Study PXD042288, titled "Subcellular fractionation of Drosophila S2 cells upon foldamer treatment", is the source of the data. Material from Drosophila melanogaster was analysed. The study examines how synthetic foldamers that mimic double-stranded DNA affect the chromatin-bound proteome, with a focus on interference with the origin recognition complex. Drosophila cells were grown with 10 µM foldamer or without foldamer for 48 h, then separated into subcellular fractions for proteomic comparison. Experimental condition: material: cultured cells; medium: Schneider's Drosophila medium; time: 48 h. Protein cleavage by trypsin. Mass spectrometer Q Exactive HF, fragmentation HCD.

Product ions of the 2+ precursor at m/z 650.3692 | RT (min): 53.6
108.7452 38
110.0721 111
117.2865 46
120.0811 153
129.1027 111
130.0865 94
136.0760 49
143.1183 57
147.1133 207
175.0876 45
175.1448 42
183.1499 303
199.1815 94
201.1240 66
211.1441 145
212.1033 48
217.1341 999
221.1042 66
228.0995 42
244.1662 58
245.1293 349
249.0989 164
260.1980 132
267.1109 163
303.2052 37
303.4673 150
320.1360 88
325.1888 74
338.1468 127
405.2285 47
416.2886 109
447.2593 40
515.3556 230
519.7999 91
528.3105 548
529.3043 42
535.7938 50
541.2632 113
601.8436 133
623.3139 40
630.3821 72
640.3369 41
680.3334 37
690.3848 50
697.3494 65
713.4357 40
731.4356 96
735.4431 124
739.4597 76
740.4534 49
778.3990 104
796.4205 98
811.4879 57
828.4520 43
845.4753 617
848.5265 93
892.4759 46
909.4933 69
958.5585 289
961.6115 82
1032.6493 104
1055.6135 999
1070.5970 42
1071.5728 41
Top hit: PFPLNTDVGVLK
Confidence: firm
Modifications: none
Molecular formula: C61H98N14O17
Backbone bonds with an ion: 10 of 11
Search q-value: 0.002
Neutral mass: 1298.724 Da
Residues whose order the peaks leave open: G9-V10
Peak annotations:
y1: 147.11
y2: 260.20
y4: 416.29
y5: 515.36
y6: 630.38
y7: 731.44
y8: 845.48
y9: 958.56
y10: 1055.61
y10++: 528.31
y11++: 601.84
b2: 245.13
y1-H2O: 129.10
y1-NH3: 130.09
y8-NH3: 828.45
y10-NH3++: 519.80
a2: 217.13
internal PL-CO: 183.15
internal PL: 211.14
internal PLN: 325.19
internal PLNTD: 541.26
internal PLNTDV: 640.34
imm(F): 120.08